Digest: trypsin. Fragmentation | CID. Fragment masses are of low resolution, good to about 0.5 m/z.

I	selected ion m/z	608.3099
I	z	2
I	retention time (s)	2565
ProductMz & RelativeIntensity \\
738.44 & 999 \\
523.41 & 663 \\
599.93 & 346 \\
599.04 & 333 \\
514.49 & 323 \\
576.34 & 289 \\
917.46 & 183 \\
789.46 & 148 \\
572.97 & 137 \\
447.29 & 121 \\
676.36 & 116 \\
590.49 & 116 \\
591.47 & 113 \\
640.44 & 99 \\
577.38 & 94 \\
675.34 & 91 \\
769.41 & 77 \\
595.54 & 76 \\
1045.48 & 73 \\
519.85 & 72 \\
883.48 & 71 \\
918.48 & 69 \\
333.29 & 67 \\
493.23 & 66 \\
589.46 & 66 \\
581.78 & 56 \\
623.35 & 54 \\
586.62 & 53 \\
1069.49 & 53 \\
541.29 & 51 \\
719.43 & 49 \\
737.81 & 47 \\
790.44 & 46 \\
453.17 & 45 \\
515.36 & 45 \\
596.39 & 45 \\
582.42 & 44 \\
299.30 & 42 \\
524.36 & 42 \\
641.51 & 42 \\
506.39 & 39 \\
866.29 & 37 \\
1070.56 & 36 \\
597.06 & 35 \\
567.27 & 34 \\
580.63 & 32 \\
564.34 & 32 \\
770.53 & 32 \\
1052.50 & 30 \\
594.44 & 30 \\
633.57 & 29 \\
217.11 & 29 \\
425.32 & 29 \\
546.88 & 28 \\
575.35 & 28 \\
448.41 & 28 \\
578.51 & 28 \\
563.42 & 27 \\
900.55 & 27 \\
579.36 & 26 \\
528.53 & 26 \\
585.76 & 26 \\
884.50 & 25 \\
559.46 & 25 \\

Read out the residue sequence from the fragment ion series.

The precursor m/z of 608.3099 at charge 2+ translates to a neutral mass of 1214.605 Da.

Reading from the C-terminal end, the y series starts at water plus a proton (19.018):
y2 333.29: +314.27 = a gap consistent with K/Q + W
y3 447.29: +114.00 = N
y4 576.34: +129.05 = E
y5 675.34: +99.00 = V
y6 789.46: +114.12 = N
y7 917.46: +128.00 = K/Q
y8 1045.48: +128.02 = K/Q
Remainder from the last y ion to MH+: 170.13 = a gap consistent with A + V, or G + L/I

b ions: N-terminus first, starting mass one proton (1.007):
b 299.30: +298.29 = a stretch of undetermined residues
b 541.29: +241.99 = a gap consistent with E + L/I, or K/Q + N
b 640.44: +99.15 = V
b 769.41: +128.97 = E
b 883.48: +114.07 = N
b 1069.49: +186.01 = W
What remains between the final b ion and the whole peptide (MH+, less water)? 128.11 = K/Q

These singly charged ions give only part of the sequence: [gap 170.13](K/Q)(K/Q)NVENW(K/Q).

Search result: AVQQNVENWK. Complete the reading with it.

Gap 170.13 -> AV (170.106)
The whole peptide comes to 1214.604 Da, against 1214.605 measured.

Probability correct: 99%
Marked peaks: 299.30 is b3; 333.29 is y2; 447.29 is y3; 448.41 is y3+i; 514.49 is y8-H2O^2; 523.41 is y8^2; 541.29 is b5; 572.97 is y9^2; 576.34 is y4; 577.38 is y4+i; 599.04 is parent-H2O^2; 623.35 is b6-NH3; 640.44 is b6; 641.51 is b6+i; 675.34 is y5; 769.41 is b7; 770.53 is b7+i; 789.46 is y6; 790.44 is y6+i; 883.48 is b8; 884.50 is b8+i; 900.55 is y7-NH3; 917.46 is y7; 918.48 is y7+i; 1045.48 is y8; 1052.50 is b9-NH3; 1069.49 is b9; 1070.56 is b9+i